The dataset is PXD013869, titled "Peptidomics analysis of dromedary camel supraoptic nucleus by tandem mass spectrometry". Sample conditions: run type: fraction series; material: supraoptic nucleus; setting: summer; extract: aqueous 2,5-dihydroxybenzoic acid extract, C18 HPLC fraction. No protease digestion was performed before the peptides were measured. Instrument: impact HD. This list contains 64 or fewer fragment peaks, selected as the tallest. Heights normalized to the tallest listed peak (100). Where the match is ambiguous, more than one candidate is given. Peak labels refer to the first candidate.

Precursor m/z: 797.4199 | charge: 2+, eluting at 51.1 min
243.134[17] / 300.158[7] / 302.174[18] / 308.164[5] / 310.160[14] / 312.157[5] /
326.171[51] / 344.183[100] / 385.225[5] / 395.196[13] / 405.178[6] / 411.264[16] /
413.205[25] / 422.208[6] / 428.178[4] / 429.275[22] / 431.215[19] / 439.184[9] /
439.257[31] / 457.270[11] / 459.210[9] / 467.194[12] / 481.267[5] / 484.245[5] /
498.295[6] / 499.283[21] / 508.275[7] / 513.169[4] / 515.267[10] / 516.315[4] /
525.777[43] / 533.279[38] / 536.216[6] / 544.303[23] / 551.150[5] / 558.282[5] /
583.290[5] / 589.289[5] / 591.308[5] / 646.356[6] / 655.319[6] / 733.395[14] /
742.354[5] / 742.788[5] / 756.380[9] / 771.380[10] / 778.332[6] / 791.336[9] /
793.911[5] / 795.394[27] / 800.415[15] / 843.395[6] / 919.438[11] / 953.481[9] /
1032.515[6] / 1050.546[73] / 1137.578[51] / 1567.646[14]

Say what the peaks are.
533.279 (y4), 646.356 (y5 +I), 733.395 (y6 +S), 953.481 (y8 +GY), 1050.546 (y9 +P), 525.777 (y9++), 1137.578 (y10 +S), 243.134 (b2 +LE), 344.183 (b3 +T), 457.270 (b4 +I), 544.303 (b5 +S), 515.267 (y4-H2O), 1032.515 (y9-H2O), 326.171 (b3-H2O), 439.257 (b4-H2O), 429.275 (a4), 516.315 (a5), 302.174 (internal-TIS), 405.178 (internal-SPGY), 431.215 (internal-ETIS), 655.319 (internal-PGYSIH)

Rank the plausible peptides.
LETISPGYSIHTYL (confidence 0.99)

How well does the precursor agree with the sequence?
The error is +10.4 ppm, given a calculated m/z of 797.4116.

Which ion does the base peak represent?
The annotation at m/z 344.183 is b3, which stands for the first 3 residues (LET), charge 1+.

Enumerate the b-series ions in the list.
b2, b3, b4 and b5.